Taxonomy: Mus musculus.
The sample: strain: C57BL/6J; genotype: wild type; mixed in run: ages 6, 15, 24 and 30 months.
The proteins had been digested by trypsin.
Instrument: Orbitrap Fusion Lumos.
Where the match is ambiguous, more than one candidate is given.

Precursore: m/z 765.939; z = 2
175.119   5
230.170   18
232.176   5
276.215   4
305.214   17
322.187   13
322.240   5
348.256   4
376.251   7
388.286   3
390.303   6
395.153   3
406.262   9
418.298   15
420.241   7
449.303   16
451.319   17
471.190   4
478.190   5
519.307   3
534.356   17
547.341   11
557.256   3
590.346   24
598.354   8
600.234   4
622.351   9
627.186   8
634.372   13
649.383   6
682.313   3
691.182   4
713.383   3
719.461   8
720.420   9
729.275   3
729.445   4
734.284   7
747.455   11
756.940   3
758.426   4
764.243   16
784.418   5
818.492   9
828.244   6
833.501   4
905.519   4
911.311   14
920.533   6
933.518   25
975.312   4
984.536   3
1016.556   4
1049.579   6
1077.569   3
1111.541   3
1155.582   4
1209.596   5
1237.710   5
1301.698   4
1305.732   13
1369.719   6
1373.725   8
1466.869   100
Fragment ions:
- 933.518: b6
- 534.356: y2-CH4SO
- 305.214: whole tag
- 451.319: y1
- 418.298: b1
- 634.372: b3
- 547.341: b2
- 747.455: b4
- 720.420: y4-CH4SO
- 818.492: b5
- 598.354: y2
- 719.461: a4
- 649.383: y3-CH4SO
- 920.533: y6-CH4SO
- 390.303: a1
- 1049.579: y7-CH4SO
- 784.418: y4
- 729.445: b4-H2O
- 1016.556: b7-CH4SO
- 905.519: a6
- 833.501: y5-CH4SO
- 713.383: y3
- 984.536: y6
Suggested sequence: [+304.2071]-LESIADM[+15.9949]K[+304.2071] (confidence 0.99)
Mods: a TMTpro tag on the N-terminus, oxidation on M7 and a TMTpro tag on K8; Molecular formula: C54[13C]14H117N11[15N]4O21S; Calculated monoisotopic mass: 1529.8620 Da; Source protein: Vacuolar protein sorting-associated protein 45 (Vps45, P97390); Position in protein: 305-312; Species: Mus musculus; Residues the ladder does not order: none